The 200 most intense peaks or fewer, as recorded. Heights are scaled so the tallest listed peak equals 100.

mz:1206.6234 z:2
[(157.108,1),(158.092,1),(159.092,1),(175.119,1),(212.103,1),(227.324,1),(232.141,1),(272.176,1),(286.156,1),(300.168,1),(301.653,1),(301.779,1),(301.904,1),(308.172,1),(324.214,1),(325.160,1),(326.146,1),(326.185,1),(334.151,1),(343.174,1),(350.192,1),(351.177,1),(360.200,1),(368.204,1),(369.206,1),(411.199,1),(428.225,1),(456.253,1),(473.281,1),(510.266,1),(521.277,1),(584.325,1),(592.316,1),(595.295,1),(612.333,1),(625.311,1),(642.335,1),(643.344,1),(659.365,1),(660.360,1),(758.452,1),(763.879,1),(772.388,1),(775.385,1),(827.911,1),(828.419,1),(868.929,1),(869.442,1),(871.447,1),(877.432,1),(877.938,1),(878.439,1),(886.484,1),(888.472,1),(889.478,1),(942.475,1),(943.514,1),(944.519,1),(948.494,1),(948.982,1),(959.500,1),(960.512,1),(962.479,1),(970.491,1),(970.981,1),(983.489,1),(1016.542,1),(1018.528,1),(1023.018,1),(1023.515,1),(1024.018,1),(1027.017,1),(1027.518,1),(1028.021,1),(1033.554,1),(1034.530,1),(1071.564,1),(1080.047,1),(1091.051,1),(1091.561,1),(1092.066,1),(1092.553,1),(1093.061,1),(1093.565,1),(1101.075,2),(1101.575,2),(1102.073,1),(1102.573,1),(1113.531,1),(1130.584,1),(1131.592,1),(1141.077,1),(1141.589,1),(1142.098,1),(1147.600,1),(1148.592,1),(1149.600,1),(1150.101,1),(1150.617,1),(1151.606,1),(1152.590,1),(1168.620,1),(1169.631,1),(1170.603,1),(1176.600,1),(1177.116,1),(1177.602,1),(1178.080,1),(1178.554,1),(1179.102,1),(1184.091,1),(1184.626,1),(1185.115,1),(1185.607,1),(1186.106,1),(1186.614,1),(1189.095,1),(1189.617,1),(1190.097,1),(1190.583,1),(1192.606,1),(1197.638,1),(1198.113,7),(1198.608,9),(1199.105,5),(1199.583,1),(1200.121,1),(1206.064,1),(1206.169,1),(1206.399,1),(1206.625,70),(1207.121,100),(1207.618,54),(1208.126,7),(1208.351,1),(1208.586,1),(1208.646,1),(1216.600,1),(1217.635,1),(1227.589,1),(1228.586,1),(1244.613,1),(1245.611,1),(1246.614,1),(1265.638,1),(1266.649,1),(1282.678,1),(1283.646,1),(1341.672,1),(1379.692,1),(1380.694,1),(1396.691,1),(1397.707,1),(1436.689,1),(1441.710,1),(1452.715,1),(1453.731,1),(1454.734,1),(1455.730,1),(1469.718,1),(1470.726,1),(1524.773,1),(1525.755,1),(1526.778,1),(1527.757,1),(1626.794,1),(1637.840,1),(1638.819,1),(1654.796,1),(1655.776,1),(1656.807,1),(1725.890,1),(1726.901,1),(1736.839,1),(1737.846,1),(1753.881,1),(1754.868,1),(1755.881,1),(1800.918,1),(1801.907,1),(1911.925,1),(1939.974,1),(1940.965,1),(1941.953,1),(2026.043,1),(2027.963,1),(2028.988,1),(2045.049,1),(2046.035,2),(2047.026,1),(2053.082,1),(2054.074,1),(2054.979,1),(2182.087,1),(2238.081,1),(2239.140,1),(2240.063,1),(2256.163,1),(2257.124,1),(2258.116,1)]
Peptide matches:
- NPRPFYLAGNNPQGQVWLQGR 99%
Formula: C109H162N34O29
Explained intensity: 95%
Backbone bonds with an ion: 19 of 20
Measured neutral mass: 2411.232 Da
Interpreted peaks: 175.119 (y1); 232.141 (y2); 360.200 (y3); 473.281 (y4); 659.365 (y5); 886.484 (y7); 943.514 (y8); 1071.564 (y9); 1168.620 (y10); 1282.678 (y11); 1396.691 (y12); 1453.731 (y13); 1524.773 (y14); 1637.840 (y15); 1800.918 (y16); 2045.049 (y18); 1023.018 (y18++); 1101.075 (y19++); 1149.600 (y20++); 212.103 (b2); 368.204 (b3); 612.333 (b5); 775.385 (b6); 888.472 (b7); 959.500 (b8); 1016.542 (b9); 1130.584 (b10); 1244.613 (b11); 1341.672 (b12); 1469.718 (b13); 1526.778 (b14); 763.879 (b14++); 1654.796 (b15); 827.911 (b15++); 1753.881 (b16); 877.432 (b16++); 1939.974 (b17); 970.491 (b17++); 2053.082 (b18); 1027.017 (b18++); 1091.051 (b19++); 2238.081 (b20); 157.108 (y1-H2O); 158.092 (y1-NH3); 343.174 (y3-NH3); 456.253 (y4-NH3); 642.335 (y5-NH3); 1151.606 (y10-NH3); 1265.638 (y11-NH3); 1379.692 (y12-NH3); 1436.689 (y13-NH3); 1092.553 (y19-NH3++); 1141.077 (y20-NH3++); 350.192 (b3-H2O); 351.177 (b3-NH3); 595.295 (b5-NH3); 871.447 (b7-NH3); 942.475 (b8-NH3); 1113.531 (b10-NH3); 1227.589 (b11-NH3); 1452.715 (b13-NH3); 1736.839 (b16-NH3); 868.929 (b16-NH3++); 1018.528 (b18-NH3++); 1102.573 (a10); 1725.890 (a16); 1197.638 (precursor-H2O++); 1198.113 (precursor-NH3++); 1206.625 (precursor++); 272.176 (int WL-CO); 286.156 (int VW); 300.168 (int WL); 326.146 (int NNP); 411.199 (int PQGQ); 510.266 (int PQGQV); 521.277 (int PFYL); 592.316 (int PFYLA); 159.092 (immonium W); 369.206 (b3 isotope); 643.344 (y5-NH3 isotope); 828.419 (b15++ isotope); 877.938 (b16++ isotope); 878.439 (b16++ 2nd isotope); 889.478 (b7 isotope); 944.519 (y8 isotope); 1023.515 (y18++ isotope); 1024.018 (y18++ 2nd isotope); 1027.518 (b18++ isotope); 1028.021 (b18++ 2nd isotope); 1091.561 (b19++ isotope); 1092.066 (b19++ 2nd isotope); 1093.061 (y19-NH3++ isotope); 1093.565 (y19-NH3++ 2nd isotope); 1101.575 (y19++ isotope); 1102.073 (y19++ 2nd isotope); 1131.592 (b10 isotope); 1150.101 (y20++ isotope); 1169.631 (y10 isotope); 1198.608 (precursor-NH3++ isotope); 1199.105 (precursor-NH3++ 2nd isotope); 1207.121 (precursor++ isotope); 1207.618 (precursor++ 2nd isotope); 1208.126 (precursor++ 3rd isotope); 1228.586 (b11-NH3 isotope); 1245.611 (b11 isotope); 1246.614 (b11 2nd isotope); 1266.649 (y11-NH3 isotope); 1380.694 (y12-NH3 isotope); 1454.734 (y13 isotope); 1455.730 (y13 2nd isotope); 1470.726 (b13 isotope); 1726.901 (a16 isotope); 1737.846 (b16-NH3 isotope); 1801.907 (y16 isotope); 1940.965 (b17 isotope); 1941.953 (b17 2nd isotope); 2046.035 (y18 isotope); 2047.026 (y18 2nd isotope); 2054.074 (b18 isotope)

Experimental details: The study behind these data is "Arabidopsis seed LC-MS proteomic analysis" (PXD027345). The sample derives from Arabidopsis thaliana. Sample conditions: strain: Columbia-0; material: germinating seeds; genotype: wild type; extract: total protein, chloroform/methanol precipitation, tryptic digest. The protein sample was treated with trypsin for digestion. Instrument: Q Exactive HF, HCD.